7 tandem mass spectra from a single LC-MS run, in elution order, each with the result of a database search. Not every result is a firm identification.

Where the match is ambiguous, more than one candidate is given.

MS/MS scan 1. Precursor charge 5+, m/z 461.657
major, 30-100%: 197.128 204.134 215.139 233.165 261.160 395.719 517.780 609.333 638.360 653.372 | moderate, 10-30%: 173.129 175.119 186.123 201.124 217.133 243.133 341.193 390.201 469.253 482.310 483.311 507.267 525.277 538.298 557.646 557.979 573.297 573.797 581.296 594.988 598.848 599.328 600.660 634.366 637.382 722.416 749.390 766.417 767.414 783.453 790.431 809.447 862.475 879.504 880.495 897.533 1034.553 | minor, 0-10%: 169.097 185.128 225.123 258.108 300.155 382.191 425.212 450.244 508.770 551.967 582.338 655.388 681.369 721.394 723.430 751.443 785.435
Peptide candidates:
1. FLEIEARPALQPFHAQLHGK via the M+2 peak: 99%
Molecular formula: C107H164N30O27; Matched intensity: 41%; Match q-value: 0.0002; Order not fixed by the main ion series: F1-L2, A6-Q11, Q16-L17, G19-K20
Marked peaks:
y2+	204.13
y3+	341.19
y5+	582.34
y6+	653.37
y7+	790.43
y7++	395.72
y8++	469.25
y9+	1034.55
y9++	517.78
y15+++	557.65
y16+++	600.66
y18+++	681.37
b2+	261.16
b3+	390.20
y2-H2O+	186.12
y10-NH3++	573.30
a2+	233.17
HAQL internal	450.24
y15+++ 13C	557.98
y10-NH3++ 13C	573.80

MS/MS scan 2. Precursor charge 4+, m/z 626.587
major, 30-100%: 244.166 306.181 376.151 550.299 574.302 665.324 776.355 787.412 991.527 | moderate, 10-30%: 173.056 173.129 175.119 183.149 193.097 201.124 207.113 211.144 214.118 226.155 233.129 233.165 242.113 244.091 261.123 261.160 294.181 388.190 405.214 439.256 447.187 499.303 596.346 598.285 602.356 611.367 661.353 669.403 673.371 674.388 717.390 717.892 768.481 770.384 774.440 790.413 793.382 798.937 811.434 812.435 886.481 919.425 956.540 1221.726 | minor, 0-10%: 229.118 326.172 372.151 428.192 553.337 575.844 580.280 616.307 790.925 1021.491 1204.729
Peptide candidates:
1. QKDKLPIIDVAPYDLQDGAQFK via the M+1 peak: 90%
Molecular formula: C114H180N28O35; Matched intensity: 38%; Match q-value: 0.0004; Order not fixed by the main ion series: Q1-V10, P12-Y13, G18-Q20, F21-K22
Marked peaks:
y2+	294.18
y5+	550.30
y6+	665.32
y7+	793.38
y9+	1021.49
b10++	575.84
b11+	1221.73
b11++	611.37
b14++	798.94
y3-NH3+	405.21
y7-NH3+	776.36
y7-H2O++	388.19
b5-NH3+	596.35
b11-H2O++	602.36
b14-NH3++	790.41
DGA internal	244.09
QDGA internal	372.15
PYD internal	376.15
PIID internal	439.26
APYD internal	447.19

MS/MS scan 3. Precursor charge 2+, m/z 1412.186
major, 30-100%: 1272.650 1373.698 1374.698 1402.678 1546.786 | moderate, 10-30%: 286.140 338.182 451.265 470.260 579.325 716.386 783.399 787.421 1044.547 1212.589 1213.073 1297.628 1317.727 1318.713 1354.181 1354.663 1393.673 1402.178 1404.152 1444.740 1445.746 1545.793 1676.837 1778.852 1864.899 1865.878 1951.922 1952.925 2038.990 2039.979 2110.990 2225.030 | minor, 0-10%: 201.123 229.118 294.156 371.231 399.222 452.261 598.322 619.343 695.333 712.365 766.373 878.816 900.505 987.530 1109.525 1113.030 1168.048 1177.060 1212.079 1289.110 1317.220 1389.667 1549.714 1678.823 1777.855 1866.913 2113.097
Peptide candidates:
1. DLGLAQNASSSTMTATPMGSLAHQIYR via the M+2 peak: 99%
Molecular formula: C118H193N35O41S2; Matched intensity: 77%; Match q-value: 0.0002; Order not fixed by the main ion series: D1-L2, P17-M18, Y26-R27
Marked peaks:
y2+	338.18
y3+	451.27
y4+	579.33
y5+	716.39
y6+	787.42
y7+	900.51
y8+	987.53
y9+	1044.55
y11+	1272.65
y12+	1373.70
y13+	1444.74
y14+	1545.79
y15+	1676.84
y16+	1777.86
y17+	1864.90
y18+	1951.92
y19+	2038.99
y23++	1212.08
b2+	229.12
b3+	286.14
b4+	399.22
b5+	470.26
b6+	598.32
b7+	712.37
b8+	783.40
b16+	1549.71
y22-NH3++	1168.05
b7-NH3+	695.33
b8-NH3+	766.37
b23-H2O+	2225.03
b23-H2O++	1113.03
b24-H2O++	1177.06
a2+	201.12
a4+	371.23
prec-H2O++	1402.18
prec-NH3++	1402.68
y23++ 13C	1212.59
y12+ 13C	1374.70
y13+ 13C	1445.75
y14+ 13C	1546.79
y16+ 13C	1778.85
y18+ 13C	1952.93
y19+ 13C	2039.98

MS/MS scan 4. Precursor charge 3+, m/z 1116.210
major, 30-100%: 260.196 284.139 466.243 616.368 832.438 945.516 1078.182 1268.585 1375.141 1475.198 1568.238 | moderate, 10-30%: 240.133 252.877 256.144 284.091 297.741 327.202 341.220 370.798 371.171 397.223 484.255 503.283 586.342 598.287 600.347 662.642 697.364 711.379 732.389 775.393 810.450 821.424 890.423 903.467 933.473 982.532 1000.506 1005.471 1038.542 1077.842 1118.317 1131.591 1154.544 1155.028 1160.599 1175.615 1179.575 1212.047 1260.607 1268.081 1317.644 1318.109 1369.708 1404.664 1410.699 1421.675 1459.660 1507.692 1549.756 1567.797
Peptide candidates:
1. IPWSLNVLDSYYDTEKC[+57.0215]EWLTDIQDIK via the M+2 peak: 90%
Molecular formula: C152H226N34O49S; Matched intensity: 47%; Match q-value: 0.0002; Order not fixed by the main ion series: P2-W3, L5-N6, L8-D9, S10-E18, T21-D22, Q24-D25, I26-K27
Marked peaks:
y2+	260.20
y4+	503.28
y5+	616.37
y7+	832.44
y8+	945.52
y9+	1131.59
y20++	1268.08
y21++	1317.64
y26+++	1077.84
b3+	397.22
b4+	484.26
b6+	711.38
b7+	810.45
b9+	1038.54
b23++	1421.68
b4-H2O+	466.24
LNV internal	327.20
PWS internal	371.17
PWSLNV internal	697.36
y26+++ 13C	1078.18
y20++ 13C	1268.59

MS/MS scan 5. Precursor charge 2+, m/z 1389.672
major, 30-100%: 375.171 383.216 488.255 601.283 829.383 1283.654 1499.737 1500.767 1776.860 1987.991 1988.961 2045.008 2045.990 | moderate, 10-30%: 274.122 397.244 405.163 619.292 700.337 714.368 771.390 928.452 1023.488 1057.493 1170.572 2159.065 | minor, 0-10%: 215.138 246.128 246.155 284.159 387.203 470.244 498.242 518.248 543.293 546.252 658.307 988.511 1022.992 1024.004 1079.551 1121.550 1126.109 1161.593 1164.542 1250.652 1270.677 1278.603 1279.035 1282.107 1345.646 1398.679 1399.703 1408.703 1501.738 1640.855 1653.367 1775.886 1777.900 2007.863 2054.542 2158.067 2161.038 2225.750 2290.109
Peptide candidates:
1. TIC[+57.0215]LMLGPDYITDLLEVETTDHAR via the M+2 peak: 90%
Molecular formula: C120H194N30O41S2; Matched intensity: 62%; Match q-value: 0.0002; Order not fixed by the main ion series: T1-I2, P8-D9, A23-R24
Marked peaks:
y2+	246.16
y3+	383.22
y4+	498.24
y6+	700.34
y7+	829.38
y8+	928.45
y9+	1057.49
y10+	1170.57
y11+	1283.65
y12+	1398.68
y13+	1499.74
y15+	1775.89
y17+	1987.99
y18+	2045.01
y18++	1022.99
y19+	2158.07
y19++	1079.55
b2+	215.14
b3+	375.17
b4+	488.26
b5+	619.29
b10+	1164.54
b4-H2O+	470.24
b5-H2O+	601.28
b6-H2O+	714.37
b7-H2O+	771.39
IC[+57.0215]-CO internal	246.13
IC[+57.0215] internal	274.12
IC[+57.0215]L internal	387.20
C[+57.0215]LM internal	405.16
IC[+57.0215]LM internal	518.25
y18++ 13C	1023.49
y19+ 13C	2159.07

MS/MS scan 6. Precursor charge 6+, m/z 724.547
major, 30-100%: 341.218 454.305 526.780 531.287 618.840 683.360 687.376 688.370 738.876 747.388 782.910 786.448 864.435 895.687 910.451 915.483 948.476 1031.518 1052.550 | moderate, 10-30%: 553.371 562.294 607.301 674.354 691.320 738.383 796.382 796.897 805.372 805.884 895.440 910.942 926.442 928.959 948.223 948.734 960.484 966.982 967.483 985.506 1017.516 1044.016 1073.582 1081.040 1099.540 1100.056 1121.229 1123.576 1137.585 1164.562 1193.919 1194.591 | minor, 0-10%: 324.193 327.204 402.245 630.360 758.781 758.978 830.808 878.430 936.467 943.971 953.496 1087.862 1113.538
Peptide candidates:
1. NLLLVPIAFTSDHIETLHELDIEYAQELAHEVGVENIR via the M+1 peak: 99%
Molecular formula: C195H306N50O62; Matched intensity: 55%; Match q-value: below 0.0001; Order not fixed by the main ion series: N1-L3, P6-I14, E15-E19, L20-D21, N36-R38
Marked peaks:
y3+	402.25
y4+	531.29
y5+	630.36
y6+	687.38
y7+	786.45
y8+	915.48
y9+	1052.55
y9++	526.78
y10+	1123.58
y10++	562.29
y11++	618.84
y12++	683.36
y13++	747.39
y14++	782.91
y15++	864.44
y16++	928.96
y17++	985.51
y19++	1099.54
y24+++	936.47
b3+	341.22
b4+	454.31
b5+	553.37
y12-H2O++	674.35
y13-H2O++	738.38
y13-NH3++	738.88
b3-NH3+	324.19

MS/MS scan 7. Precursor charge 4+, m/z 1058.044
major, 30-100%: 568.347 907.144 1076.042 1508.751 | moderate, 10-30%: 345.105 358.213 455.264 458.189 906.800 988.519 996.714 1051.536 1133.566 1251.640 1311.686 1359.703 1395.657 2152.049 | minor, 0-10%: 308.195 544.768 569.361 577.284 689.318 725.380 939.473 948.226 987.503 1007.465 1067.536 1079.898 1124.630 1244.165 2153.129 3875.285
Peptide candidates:
1. DDNLLMLVHSQELPPIFIPPDAFGTTLYNEWLAEAKK via the M+3 peak: 60%
Marked peaks:
y10+	1251.64
y19++	1076.04
y24++	1359.70
y24+++	906.80
y26+++	987.50
b3+	345.11
b4+	458.19
b9+	1051.54
b12+	1395.66
b13+	1508.75
y19-NH3++	1067.54
b12-H2O++	689.32
LPP internal	308.20
PIF internal	358.21
PPIF internal	455.26
PPIFI internal	568.35

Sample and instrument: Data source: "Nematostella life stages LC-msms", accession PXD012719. The biological material was derived from Nematostella vectensis. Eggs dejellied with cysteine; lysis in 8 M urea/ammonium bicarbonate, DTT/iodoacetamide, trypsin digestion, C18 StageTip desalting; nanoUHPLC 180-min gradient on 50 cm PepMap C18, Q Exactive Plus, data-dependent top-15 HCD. The proteins had been digested by trypsin. Fragmentation: HCD.